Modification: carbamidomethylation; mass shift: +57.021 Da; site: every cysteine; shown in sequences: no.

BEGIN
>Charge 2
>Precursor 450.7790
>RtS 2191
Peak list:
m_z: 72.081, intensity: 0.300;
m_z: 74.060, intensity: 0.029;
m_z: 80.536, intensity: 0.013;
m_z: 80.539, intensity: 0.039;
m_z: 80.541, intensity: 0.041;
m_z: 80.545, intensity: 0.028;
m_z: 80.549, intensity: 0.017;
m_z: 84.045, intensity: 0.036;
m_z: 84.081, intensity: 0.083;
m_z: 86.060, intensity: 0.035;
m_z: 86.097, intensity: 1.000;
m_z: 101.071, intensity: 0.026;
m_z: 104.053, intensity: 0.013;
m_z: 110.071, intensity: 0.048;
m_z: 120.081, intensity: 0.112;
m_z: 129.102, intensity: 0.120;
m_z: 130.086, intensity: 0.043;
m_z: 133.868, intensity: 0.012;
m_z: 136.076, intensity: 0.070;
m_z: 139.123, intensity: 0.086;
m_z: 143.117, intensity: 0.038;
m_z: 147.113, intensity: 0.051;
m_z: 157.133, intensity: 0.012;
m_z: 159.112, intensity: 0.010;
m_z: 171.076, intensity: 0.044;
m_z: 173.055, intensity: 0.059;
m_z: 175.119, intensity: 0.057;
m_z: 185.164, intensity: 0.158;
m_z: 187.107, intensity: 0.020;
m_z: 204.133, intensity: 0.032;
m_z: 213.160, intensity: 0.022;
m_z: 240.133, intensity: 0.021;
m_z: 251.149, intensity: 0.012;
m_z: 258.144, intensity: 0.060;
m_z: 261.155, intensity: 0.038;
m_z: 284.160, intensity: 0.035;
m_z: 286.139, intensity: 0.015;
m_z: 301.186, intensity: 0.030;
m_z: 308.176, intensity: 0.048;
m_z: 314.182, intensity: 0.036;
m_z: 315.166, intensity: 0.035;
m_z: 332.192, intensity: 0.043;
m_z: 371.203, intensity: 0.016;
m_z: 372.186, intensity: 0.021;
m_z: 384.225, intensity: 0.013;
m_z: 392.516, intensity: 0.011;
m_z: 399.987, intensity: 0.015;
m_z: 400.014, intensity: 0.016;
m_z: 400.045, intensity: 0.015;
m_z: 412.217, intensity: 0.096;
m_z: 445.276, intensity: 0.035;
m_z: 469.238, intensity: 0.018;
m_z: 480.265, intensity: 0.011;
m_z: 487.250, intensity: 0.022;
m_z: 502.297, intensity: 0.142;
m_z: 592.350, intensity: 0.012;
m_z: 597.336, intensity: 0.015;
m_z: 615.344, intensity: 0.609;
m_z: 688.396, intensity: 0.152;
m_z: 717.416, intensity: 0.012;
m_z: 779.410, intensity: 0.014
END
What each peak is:
mz,ion
147.113,y1
261.155,y2
502.297,y4
301.186,y5++
688.396,y6
213.160,b2
129.102,y1-H2O
130.086,y1-NH3
371.203,y3-H2O
372.186,y3-NH3
185.164,a2
159.112,internal SV-CO
187.107,internal SV
72.081,imm. V
84.045,imm. Q-NH3
84.081,imm. K-NH3
86.097,imm. L/I
101.071,imm. Q
Candidate: VLSVLQNK
Confidence in the match: 99%
Modified residues: none
Theoretical neutral mass: 899.5440 Da
Precursor mass error: -0.6 ppm
Protein match: Alanine--tRNA ligase (G4VNT2)
Residues: 247-254
Neutral mass: 899.543 Da
Order not shown by the fragments: V1-L2, L5-Q6

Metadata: Sample species: Schistosoma mansoni. Sample details: material: esophageal fragment of adult worm; time: adult, 45 days after mouse infection. Digest: trypsin. Instrument of acquisition: Q Exactive HF.